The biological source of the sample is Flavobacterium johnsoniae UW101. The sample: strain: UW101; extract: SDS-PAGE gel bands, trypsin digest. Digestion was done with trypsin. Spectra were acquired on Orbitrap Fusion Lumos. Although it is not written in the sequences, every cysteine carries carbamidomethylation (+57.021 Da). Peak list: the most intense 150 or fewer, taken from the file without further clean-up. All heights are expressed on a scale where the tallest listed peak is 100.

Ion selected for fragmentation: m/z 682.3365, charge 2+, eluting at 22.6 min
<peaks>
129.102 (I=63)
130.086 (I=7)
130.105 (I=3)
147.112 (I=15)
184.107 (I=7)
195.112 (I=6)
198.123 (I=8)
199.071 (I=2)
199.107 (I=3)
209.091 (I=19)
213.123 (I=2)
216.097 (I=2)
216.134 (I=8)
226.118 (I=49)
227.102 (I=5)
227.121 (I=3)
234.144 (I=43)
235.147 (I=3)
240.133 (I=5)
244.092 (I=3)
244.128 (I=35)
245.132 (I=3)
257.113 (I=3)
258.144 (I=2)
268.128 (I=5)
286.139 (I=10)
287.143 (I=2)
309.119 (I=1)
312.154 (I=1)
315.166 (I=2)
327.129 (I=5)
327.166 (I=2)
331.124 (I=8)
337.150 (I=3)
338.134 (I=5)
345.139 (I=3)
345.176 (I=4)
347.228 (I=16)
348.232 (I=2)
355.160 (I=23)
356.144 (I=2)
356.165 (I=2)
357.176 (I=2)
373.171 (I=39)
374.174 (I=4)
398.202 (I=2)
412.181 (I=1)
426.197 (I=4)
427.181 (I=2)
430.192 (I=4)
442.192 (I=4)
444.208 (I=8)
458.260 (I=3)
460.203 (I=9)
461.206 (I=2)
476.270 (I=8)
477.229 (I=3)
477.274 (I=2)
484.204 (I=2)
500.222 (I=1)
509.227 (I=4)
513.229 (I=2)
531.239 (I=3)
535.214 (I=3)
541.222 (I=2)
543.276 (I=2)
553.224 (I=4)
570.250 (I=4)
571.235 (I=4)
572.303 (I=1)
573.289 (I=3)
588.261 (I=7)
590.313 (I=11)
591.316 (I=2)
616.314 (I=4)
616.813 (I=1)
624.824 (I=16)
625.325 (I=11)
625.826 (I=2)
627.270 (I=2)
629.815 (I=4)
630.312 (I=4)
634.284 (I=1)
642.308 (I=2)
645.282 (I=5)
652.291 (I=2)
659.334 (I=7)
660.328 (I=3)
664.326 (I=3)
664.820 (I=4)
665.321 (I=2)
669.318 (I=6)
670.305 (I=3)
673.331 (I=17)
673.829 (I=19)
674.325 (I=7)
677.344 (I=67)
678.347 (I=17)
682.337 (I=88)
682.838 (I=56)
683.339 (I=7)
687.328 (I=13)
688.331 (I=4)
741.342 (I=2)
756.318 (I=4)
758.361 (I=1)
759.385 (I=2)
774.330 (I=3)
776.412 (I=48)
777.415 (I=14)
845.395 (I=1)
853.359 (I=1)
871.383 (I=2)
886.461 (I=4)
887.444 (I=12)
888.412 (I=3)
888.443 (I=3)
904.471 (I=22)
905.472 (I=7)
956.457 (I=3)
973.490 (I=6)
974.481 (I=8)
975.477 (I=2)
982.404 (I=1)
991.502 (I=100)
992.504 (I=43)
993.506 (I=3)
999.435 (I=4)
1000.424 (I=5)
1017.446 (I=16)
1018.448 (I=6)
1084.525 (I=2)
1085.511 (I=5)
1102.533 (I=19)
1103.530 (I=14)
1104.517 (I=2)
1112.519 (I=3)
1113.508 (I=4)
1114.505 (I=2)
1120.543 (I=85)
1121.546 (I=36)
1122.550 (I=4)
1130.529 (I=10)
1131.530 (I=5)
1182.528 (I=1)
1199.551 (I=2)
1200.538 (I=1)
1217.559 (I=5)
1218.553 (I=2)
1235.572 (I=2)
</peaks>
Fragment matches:
y1: 147.112
y2: 234.144
y3: 347.228
y4: 476.270
y5: 590.313
y6: 677.344
y7: 776.412
y8: 904.471
y9: 991.502
y10: 1120.543
y11++: 624.824
b2: 244.128
b3: 373.171
b4: 460.203
b5: 588.261
b6: 687.328
b9: 1017.446
b9++: 509.227
b10: 1130.529
b11: 1217.559
y1-H2O: 129.102
y1-NH3: 130.086
y4-H2O: 458.260
y5-H2O: 572.303
y5-NH3: 573.289
y6-H2O: 659.334
y7-NH3: 759.385
y8-H2O: 886.461
y8-NH3: 887.444
y9-H2O: 973.490
y9-NH3: 974.481
y10-H2O: 1102.533
y11-NH3++: 616.314
b2-H2O: 226.118
b2-NH3: 227.102
b3-H2O: 355.160
b3-NH3: 356.144
b4-H2O: 442.192
b5-H2O: 570.250
b5-NH3: 571.235
b6-H2O: 669.318
b6-NH3: 670.305
b8-NH3: 871.383
b9-H2O: 999.435
b9-NH3: 1000.424
b9-H2O++: 500.222
b10-H2O: 1112.519
b10-NH3: 1113.508
b11-H2O: 1199.551
b11-NH3: 1200.538
a2: 216.134
a3: 345.176
p-H2O++: 673.331
p-NH3++: 673.829
p++: 682.337
internal-SQ: 216.097
internal-KE-H2O: 240.133
internal-NE: 244.092
internal-KE: 258.144
internal-SQV: 315.166
internal-ESQ-H2O: 327.129
internal-SNE: 331.124
internal-ESQ: 345.139
internal-NEL: 357.176
internal-VSNE: 430.192
internal-ESQV: 444.208
y1-H2O isotope: 130.105
b2-H2O isotope: 227.121
y2 isotope: 235.147
b2 isotope: 245.132
y3 isotope: 348.232
b3-H2O isotope: 356.165
b3 isotope: 374.174
b4 isotope: 461.206
y4 isotope: 477.274
y5 isotope: 591.316
y11-NH3++ isotope: 616.813
y11++ isotope: 625.325
y11++ 2nd isotope: 625.826
p-NH3++ isotope: 674.325
y6 isotope: 678.347
p++ isotope: 682.838
p++ 2nd isotope: 683.339
b6 isotope: 688.331
y7 isotope: 777.415
y8-NH3 isotope: 888.443
y8 isotope: 905.472
y9-NH3 isotope: 975.477
y9 isotope: 992.504
y9 2nd isotope: 993.506
b9 isotope: 1018.448
y10-H2O isotope: 1103.530
b10-NH3 isotope: 1114.505
y10 isotope: 1121.546
y10 2nd isotope: 1122.550
b10 isotope: 1131.530
b11 isotope: 1218.553
Hits:
#1 DKESQVSNELSK, probability 99%
Mods: none | Molecular formula: C55H94N16O24 | Error: -3.1 ppm | Intensity explained: 88% | Bonds covered: 11 of 11 | From protein: Ribonuclease Y (rny, A5FNQ7) | Measured neutral mass: 1362.658 Da | Order taken from the database: none